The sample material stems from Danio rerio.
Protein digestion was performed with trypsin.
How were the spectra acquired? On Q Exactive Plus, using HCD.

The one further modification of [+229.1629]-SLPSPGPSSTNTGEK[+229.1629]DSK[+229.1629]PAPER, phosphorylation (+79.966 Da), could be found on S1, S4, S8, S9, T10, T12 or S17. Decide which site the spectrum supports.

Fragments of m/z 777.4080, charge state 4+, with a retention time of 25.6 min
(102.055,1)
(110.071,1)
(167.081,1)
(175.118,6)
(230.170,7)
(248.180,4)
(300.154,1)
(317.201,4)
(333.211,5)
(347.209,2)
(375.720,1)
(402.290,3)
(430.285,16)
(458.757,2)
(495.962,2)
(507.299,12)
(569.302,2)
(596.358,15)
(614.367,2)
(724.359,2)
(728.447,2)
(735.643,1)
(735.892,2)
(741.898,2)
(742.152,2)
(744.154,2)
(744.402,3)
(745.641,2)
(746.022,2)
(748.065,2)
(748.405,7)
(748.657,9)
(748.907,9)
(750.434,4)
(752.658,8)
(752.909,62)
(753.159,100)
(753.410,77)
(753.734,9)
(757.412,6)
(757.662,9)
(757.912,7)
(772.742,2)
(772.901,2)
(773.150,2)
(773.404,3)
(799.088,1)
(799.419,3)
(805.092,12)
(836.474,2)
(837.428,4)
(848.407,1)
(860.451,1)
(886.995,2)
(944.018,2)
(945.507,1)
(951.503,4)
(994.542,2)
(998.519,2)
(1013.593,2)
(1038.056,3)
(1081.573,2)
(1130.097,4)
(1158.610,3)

The evidence from b1 at 317.201 and b2 at 430.285 fits S4 and not S1. The ion evidence from y17^3+ at 753.734, y19^3+ at 805.092 and y17^2+ at 1130.097 matches a modified S4 and not a modification on S8. Modification at S4 explains y17^3+ at 753.734, y19^3+ at 805.092 and y17^2+ at 1130.097; modification at S9 does not. Site = S4; peptide = [+229.1629]-SLPS[+79.9663]PGPSSTNTGEK[+229.1629]DSK[+229.1629]PAPER.

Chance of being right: 99%
Matched peaks:
* 175.118 = y1
* 569.302 = y5
* 1013.593 = y7
* 507.299 = y7^2+
* 495.962 = y9^3+
* 836.474 = y11^2+
* 886.995 = y12^2+
* 944.018 = y13^2+
* 994.542 = y14^2+
* 1038.056 = y15^2+
* 1081.573 = y16^2+
* 1130.097 = y17^2+
* 753.734 = y17^3+
* 1158.610 = y18^2+
* 772.742 = y18^3+
* 805.092 = y19^3+
* 317.201 = b1
* 430.285 = b2
* 848.407 = b6
* 596.358 = b4-H3PO4
* 750.434 = b6-H3PO4
* 998.519 = b16-H3PO4^2+
* 402.290 = a2
* 752.909 = precursor-H3PO4^4+
* 772.901 = precursor-H2O^4+
* 773.150 = precursor-NH3^4+
* 102.055 = E immonium
* 230.170 = cleaved tag
* 753.159 = precursor-H3PO4^4+ isotope
* 753.410 = precursor-H3PO4^4+ 2nd isotope
* 773.404 = precursor-NH3^4+ isotope